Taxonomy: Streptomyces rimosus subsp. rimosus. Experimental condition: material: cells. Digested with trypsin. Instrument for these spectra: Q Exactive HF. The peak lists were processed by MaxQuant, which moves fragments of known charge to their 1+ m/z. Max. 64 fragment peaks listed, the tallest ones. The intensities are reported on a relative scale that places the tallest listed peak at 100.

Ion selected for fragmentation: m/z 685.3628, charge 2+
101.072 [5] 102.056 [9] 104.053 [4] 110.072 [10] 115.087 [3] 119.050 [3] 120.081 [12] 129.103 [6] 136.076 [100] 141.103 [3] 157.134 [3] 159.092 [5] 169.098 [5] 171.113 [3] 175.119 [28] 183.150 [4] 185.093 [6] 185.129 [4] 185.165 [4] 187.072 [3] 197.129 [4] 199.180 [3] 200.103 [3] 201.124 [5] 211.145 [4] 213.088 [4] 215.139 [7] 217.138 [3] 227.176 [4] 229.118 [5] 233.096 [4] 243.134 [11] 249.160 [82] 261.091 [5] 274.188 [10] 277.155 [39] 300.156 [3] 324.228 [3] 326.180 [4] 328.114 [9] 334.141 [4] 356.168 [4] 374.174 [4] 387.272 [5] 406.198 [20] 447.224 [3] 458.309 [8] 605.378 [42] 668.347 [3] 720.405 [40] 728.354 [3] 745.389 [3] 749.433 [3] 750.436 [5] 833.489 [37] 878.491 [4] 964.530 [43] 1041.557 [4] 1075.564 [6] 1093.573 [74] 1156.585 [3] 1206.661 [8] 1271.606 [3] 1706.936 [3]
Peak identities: 175.12 = y1 +R; 274.19 = y2 +V; 387.27 = y3 +L; 458.31 = y4 +A; 605.38 = y5 +F; 720.41 = y6 +D; 833.49 = y7 +L; 964.53 = y8 +M; 1093.57 = y9 +E; 1206.66 = y10 +L; 277.16 = b2 +YL; 406.20 = b3 +E; 1075.56 = y9-H2O; 249.16 = a2; 157.13 = internal AL-CO; 185.13 = internal AL; 201.12 = internal LD-CO; 215.14 = internal LE-CO; 229.12 = internal LD; 233.10 = internal EM-CO; 243.13 = internal LE; 261.09 = internal EM; 334.14 = internal DFA; 374.17 = internal LEM; 447.22 = internal LDFA; 102.06 = imm E; 104.05 = imm M; 120.08 = imm F; 136.08 = imm Y
Top hit: YLEMLDFALVR (prob. 99%)
PTMs: none | Molecular formula: C64H100N14O17S | Monoisotopic mass: 1368.7112 Da | Error: -0.1 ppm | Explained intensity: 82% | Cleavages seen: 10 of 10 | From protein: Glycerol-3-phosphate dehydrogenase (glpD1, A0ABY3Z5Z3) | Position in protein: 74-84